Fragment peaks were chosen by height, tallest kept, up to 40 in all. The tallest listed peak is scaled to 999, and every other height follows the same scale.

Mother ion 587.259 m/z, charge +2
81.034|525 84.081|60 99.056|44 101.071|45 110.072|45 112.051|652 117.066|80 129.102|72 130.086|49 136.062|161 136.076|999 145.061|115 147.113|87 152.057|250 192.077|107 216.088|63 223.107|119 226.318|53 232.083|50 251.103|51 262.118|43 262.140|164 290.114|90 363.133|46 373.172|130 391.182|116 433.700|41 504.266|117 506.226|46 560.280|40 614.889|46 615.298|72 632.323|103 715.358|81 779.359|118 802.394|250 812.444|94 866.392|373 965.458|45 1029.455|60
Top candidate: GSYSM(ox)QIEDK
Match probability: 0.99
Calculated mass: 1172.5020 Da
Share of listed intensity explained: 62%
Protein: Methylcrotonoyl-CoA carboxylase subunit alpha, mitochondrial (MCCC1, Q96RQ3)
Protein's organism: Homo sapiens
Precursor neutral mass: 1172.503 Da
Termini: one end was not made by the enzyme
Order taken from the database: G1-S2
Marked peaks: 84.081 (Imm-K-NH3); 101.071 (Imm-Q); 117.066 (a2); 129.102 (y1-H2O); 130.086 (y1-NH3); 136.076 (Imm-Y); 145.061 (b2); 147.113 (y1); 223.107 (SY-CO internal); 251.103 (SY internal); 262.140 (y2); 290.114 (b3-H2O); 363.133 (SM(ox)Q internal); 373.172 (y3-H2O); 391.182 (y3); 433.700 (y7²⁺); 504.266 (y4); 506.226 (y8-H2O²⁺); 615.298 (y5-NH3); 632.323 (y5); 715.358 (y6-CH4SO); 779.359 (y6); 802.394 (y7-CH4SO); 866.392 (y7); 965.458 (y8-CH4SO); 1029.455 (y8)

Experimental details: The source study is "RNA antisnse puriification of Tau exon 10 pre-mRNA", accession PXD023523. The sample material stems from Homo sapiens. The sample: strain: SH-SY5Y; material: cells; genotype: stably expressing Tau minigene; treatment: Tau minigene pre-mRNA probe pull-down; extract: RNA antisense purification after UV crosslinking. Protease for the digest: trypsin. The mass spectrometer used was Q Exactive HF, with HCD as the fragmentation method.